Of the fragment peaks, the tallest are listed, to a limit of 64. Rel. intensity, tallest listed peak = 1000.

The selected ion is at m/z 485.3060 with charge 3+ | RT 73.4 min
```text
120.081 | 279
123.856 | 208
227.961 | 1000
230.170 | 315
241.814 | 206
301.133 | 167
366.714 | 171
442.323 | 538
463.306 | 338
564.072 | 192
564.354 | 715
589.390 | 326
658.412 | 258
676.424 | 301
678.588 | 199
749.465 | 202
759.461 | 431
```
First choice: (+229.16)-LVFSTITSK(+229.16) [confident]
Modified residues: a TMT 6/10/11-plex tag on the N-terminus and a TMT 6/10/11-plex tag on K9
Formula: C62[13C]8H118N12[15N]2O18
Monoisotopic mass: 1452.8958 Da
Precursor error: +0.3 ppm
Explained intensity: 60%
Bond coverage: 5 of 8
Order not shown by the fragments: L1-V2, T5-I6, S8-K9
Annotated peaks:
```text
120.081 | 279 [immonium F]
123.856 | 208 [none]
227.961 | 1000 [none]
230.170 | 315 [intact tag]
241.814 | 206 [none]
301.133 | 167 [none]
366.714 | 171 [none]
442.323 | 538 [b2+]
463.306 | 338 [y2+]
564.072 | 192 [none]
564.354 | 715 [y3+]
589.390 | 326 [b3+]
658.412 | 258 [b4-H2O+]
676.424 | 301 [b4+]
678.588 | 199 [none]
749.465 | 202 [none]
759.461 | 431 [b5-H2O+]
```

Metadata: Sample from Drosophila melanogaster. Recorded for this sample: material: embryos; time: 18-24 h after egg laying; extract: anti-HA immunoprecipitation; mixed conditions: BRWD3-HA IP and Oregon-R control IP, 3 replicates each. The sample was digested using trypsin. The instrument in this experiment was Orbitrap Fusion; ions were fragmented by HCD.